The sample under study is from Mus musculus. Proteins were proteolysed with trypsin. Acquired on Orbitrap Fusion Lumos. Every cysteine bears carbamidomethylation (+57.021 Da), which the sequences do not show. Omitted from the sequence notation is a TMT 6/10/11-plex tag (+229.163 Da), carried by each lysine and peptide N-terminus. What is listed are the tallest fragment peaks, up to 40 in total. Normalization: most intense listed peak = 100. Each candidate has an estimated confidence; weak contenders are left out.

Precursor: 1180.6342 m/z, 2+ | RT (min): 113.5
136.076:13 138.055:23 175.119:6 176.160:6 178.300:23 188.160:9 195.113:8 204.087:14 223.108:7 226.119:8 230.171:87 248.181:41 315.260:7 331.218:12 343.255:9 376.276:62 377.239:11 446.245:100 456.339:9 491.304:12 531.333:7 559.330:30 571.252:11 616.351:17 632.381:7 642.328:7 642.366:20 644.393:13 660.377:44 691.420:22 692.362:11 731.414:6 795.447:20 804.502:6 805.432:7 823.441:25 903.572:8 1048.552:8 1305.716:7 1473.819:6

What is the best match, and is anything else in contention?
TDITYPAGFM[Oxidation]DVISIDK [99%]

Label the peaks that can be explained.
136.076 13 immonium Y
138.055 23 ?
175.119 6 ?
176.160 6 ?
178.300 23 ?
188.160 9 ?
195.113 8 ?
204.087 14 ?
223.108 7 ?
226.119 8 int. PAG
230.171 87 cleaved tag
248.181 41 ?
315.260 7 ?
331.218 12 b1
343.255 9 ?
376.276 62 y1
377.239 11 ?
446.245 100 b2
456.339 9 ?
491.304 12 y2
531.333 7 a3
559.330 30 b3
571.252 11 ?
616.351 17 ?
632.381 7 a4
642.328 7 ?
642.366 20 b4-H2O
644.393 13 ?
660.377 44 b4
691.420 22 y4
692.362 11 ?
731.414 6 ?
795.447 20 a5
804.502 6 y5
805.432 7 b5-H2O
823.441 25 b5
903.572 8 y6
1048.552 8 b8
1305.716 7 ?
1473.819 6 y12-CH4SO

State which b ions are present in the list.
b1, b2, b3, b4, b5 and b8.

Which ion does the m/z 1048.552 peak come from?
You are looking at b8 at m/z 1048.552, which corresponds to the first 8 residues (TDITYPAG), charge 1+.